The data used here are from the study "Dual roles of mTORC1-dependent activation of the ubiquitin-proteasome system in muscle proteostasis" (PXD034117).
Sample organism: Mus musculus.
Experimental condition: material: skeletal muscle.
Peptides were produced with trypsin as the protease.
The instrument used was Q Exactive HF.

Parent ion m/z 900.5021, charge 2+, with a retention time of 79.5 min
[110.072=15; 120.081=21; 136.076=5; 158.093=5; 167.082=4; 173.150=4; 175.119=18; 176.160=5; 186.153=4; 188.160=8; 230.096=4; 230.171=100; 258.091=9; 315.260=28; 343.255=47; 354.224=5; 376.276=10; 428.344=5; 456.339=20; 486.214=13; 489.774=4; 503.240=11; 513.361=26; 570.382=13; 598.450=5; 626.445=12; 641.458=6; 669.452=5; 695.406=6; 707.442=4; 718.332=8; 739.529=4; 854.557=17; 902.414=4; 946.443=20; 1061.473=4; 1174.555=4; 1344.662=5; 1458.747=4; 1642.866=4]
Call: [+229.1629]-LLGILDVENTPC[+57.0215]AR
Chance of being right: 0.99
Matched intensity: 74%
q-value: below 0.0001
Protein match: Cytochrome c oxidase assembly protein COX20, mitochondrial (Cox20, Q9D7J4)
Residues: 17-30
Taxon: Mus musculus
Neutral mass: 1798.990 Da
Order not shown by the fragments: V7-E8, N9-T10, P11-A13
Interpreted peaks:
[110.072=15 ?; 120.081=21 ?; 136.076=5 ?; 158.093=5 y1-NH3; 167.082=4 ?; 173.150=4 ?; 175.119=18 y1; 176.160=5 ?; 186.153=4 ?; 188.160=8 ?; 230.096=4 PC[+57.0215]-CO internal; 230.171=100 whole tag; 258.091=9 PC[+57.0215] internal; 315.260=28 a1; 343.255=47 b1; 354.224=5 ?; 376.276=10 ?; 428.344=5 a2; 456.339=20 b2; 486.214=13 y4-NH3; 489.774=4 ?; 503.240=11 y4; 513.361=26 b3; 570.382=13 ?; 598.450=5 a4; 626.445=12 b4; 641.458=6 ?; 669.452=5 ?; 695.406=6 ?; 707.442=4 ?; 718.332=8 y6; 739.529=4 b5; 854.557=17 b6; 902.414=4 ?; 946.443=20 y8; 1061.473=4 y9; 1174.555=4 y10; 1344.662=5 y12; 1458.747=4 ?; 1642.866=4 ?]